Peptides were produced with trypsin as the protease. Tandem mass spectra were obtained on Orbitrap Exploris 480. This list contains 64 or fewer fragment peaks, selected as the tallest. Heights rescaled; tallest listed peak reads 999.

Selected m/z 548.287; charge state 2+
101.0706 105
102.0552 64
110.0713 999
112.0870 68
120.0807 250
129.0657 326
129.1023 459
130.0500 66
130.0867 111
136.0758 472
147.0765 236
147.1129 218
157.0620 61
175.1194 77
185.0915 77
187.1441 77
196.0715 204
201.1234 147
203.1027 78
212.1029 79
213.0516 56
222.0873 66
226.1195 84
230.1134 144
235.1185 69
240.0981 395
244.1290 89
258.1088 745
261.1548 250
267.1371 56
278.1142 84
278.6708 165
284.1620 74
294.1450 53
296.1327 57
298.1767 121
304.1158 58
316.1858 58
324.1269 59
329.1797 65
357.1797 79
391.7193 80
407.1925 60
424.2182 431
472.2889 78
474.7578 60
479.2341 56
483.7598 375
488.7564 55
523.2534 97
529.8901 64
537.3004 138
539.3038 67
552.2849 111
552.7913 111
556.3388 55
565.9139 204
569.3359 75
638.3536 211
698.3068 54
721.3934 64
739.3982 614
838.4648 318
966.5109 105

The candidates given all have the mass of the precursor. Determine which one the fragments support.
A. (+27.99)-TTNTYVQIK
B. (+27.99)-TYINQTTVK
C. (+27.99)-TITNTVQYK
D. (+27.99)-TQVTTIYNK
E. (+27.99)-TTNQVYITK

D = (+27.99)-TQVTTIYNK. Matched b and y ions per candidate: 4 for A, 4 for B, 6 for C, 12 for D and 4 for E.

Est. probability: 0.90
Fragment assignments:
| m/z | ion |
|---|---|
| 101.0706 | Q immonium |
| 102.0552 | a1 |
| 129.1023 | y1-H2O |
| 130.0500 | b1 |
| 130.0867 | y1-NH3 |
| 136.0758 | Y immonium |
| 147.1129 | y1 |
| 185.0915 | int. TT-H2O |
| 201.1234 | int. VT |
| 203.1027 | int. TT |
| 230.1134 | a2 |
| 240.0981 | b2-H2O |
| 244.1290 | y2-NH3 |
| 258.1088 | b2 |
| 261.1548 | y2 |
| 278.1142 | int. YN |
| 298.1767 | int. TTI-H2O |
| 316.1858 | int. TTI |
| 329.1797 | a3 |
| 357.1797 | b3 |
| 407.1925 | y3-NH3 |
| 424.2182 | y3 |
| 474.7578 | y8-H2O^2 |
| 483.7598 | y8^2 |
| 537.3004 | y4 |
| 638.3536 | y5 |
| 721.3934 | y6-H2O |
| 739.3982 | y6 |
| 838.4648 | y7 |
| 966.5109 | y8 |